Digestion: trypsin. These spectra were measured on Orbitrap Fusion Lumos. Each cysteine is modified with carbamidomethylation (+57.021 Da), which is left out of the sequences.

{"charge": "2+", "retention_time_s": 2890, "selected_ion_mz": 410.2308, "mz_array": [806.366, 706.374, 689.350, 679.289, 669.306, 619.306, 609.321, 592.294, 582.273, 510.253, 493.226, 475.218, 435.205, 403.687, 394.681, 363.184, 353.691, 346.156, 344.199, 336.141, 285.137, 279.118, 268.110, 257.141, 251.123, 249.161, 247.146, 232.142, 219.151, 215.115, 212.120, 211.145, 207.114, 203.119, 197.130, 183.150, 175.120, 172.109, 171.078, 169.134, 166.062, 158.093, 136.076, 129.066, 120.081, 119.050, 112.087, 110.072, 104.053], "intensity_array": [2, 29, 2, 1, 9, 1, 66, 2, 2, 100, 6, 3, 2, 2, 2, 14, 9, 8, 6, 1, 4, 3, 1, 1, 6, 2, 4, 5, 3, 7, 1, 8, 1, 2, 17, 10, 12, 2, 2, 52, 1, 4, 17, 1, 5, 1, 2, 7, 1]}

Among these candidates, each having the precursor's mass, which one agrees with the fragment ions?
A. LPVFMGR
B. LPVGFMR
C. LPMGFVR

Candidate A: LPVFMGR. Counting the matched b and y ions gives 8 for A, 6 for B and 5 for C.

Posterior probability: 0.99
What each peak is:
- 510.253: y4
- 609.321: y5
- 169.134: internal-PV-CO
- 706.374: y6
- 197.130: internal-PV
- 363.184: y3
- 175.120: y1
- 183.150: a2
- 353.691: y6++
- 346.156: y3-NH3
- 211.145: b2
- 215.115: y2-NH3
- 493.226: y4-NH3
- 251.123: internal-FM-CO
- 344.199: internal-PVF
- 232.142: y2
- 120.081: imm(F)
- 247.146: internal-VF
- 158.093: y1-NH3
- 219.151: internal-VF-CO
- 279.118: internal-FM
- 689.350: y6-NH3
- 592.294: y5-NH3
- 112.087: imm(R-NH3)
- 336.141: internal-FMG
- 104.053: imm(M)
Probably mixed in: YIFHSFMER (3+, m/z 410.53): y3 435.205, y4 582.273, y5 669.306, y6 806.366